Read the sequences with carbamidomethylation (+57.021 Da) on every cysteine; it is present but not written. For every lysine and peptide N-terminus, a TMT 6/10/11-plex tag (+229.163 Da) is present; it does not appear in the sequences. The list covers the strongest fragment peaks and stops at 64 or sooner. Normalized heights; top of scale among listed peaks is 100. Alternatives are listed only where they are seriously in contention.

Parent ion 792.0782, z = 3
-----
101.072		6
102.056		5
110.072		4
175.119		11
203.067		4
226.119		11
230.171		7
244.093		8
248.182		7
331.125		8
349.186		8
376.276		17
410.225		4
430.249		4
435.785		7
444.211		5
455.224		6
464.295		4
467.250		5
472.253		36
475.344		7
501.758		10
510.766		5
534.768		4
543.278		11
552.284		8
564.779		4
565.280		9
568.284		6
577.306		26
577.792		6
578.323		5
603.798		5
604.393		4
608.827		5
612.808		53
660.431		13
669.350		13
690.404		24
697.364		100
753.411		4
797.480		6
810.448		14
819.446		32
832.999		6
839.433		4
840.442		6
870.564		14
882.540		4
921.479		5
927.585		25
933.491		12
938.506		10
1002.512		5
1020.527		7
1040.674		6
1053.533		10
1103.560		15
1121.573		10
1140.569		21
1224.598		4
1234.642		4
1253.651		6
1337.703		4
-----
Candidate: EAFLENSTLSDQLPQPAER
Match probability: 99%
Other candidates: none in contention
Modifications: only the fixed ones
Molecular formula: C100[13C]4H165N26[15N]O36
Mass error: +4.7 ppm
Explained intensity: 54%
Bond coverage: 13 of 18
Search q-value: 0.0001
Source protein: Nesprin-2 (Syne2, A0A8I5ZNW6)
Position in protein: 5442-5460
Organism: Rattus norvegicus
Residues the ladder does not order: E1-A2, F3-L4, P14-Q15, P16-E18
Fragment matches:
-----
101.072		6 <imm(Q)>
102.056		5 <imm(E)>
110.072		4 <none>
175.119		11 <y1>
203.067		4 <internal SD>
226.119		11 <internal PQ>
230.171		7 <intact tag>
244.093		8 <internal EN>
248.182		7 <none>
331.125		8 <internal ENS>
349.186		8 <y6²⁺>
376.276		17 <none>
410.225		4 <none>
430.249		4 <b2>
435.785		7 <none>
444.211		5 <internal LENS>
455.224		6 <y4-NH3>
464.295		4 <none>
467.250		5 <none>
472.253		36 <y4>
475.344		7 <none>
501.758		10 <none>
510.766		5 <none>
534.768		4 <none>
543.278		11 <none>
552.284		8 <none>
564.779		4 <none>
565.280		9 <none>
568.284		6 <none>
577.306		26 <none>
577.792		6 <none>
578.323		5 <none>
603.798		5 <none>
604.393		4 <none>
608.827		5 <none>
612.808		53 <none>
660.431		13 <none>
669.350		13 <none>
690.404		24 <b4>
697.364		100 <y6>
753.411		4 <none>
797.480		6 <none>
810.448		14 <y7>
819.446		32 <b5>
832.999		6 <none>
839.433		4 <none>
840.442		6 <none>
870.564		14 <none>
882.540		4 <none>
921.479		5 <y8-NH3>
927.585		25 <none>
933.491		12 <b6>
938.506		10 <y8>
1002.512		5 <b7-H2O>
1020.527		7 <b7>
1040.674		6 <none>
1053.533		10 <y9>
1103.560		15 <b8-H2O>
1121.573		10 <b8>
1140.569		21 <y10>
1224.598		4 <none>
1234.642		4 <none>
1253.651		6 <y11>
1337.703		4 <none>
-----

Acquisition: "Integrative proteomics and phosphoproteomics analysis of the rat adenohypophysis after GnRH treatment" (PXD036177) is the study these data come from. The sample originates from Rattus norvegicus. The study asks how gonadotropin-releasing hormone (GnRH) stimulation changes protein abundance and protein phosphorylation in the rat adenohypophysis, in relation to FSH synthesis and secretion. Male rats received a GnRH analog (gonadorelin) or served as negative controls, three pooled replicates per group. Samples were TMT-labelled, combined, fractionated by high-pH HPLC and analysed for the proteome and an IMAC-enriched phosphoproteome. Experimental condition: material: adenohypophysis; multiplexed conditions: negative control and GnRH (gonadorelin) treated. Proteins were cut into peptides with trypsin. Acquisition: HCD on Q Exactive HF.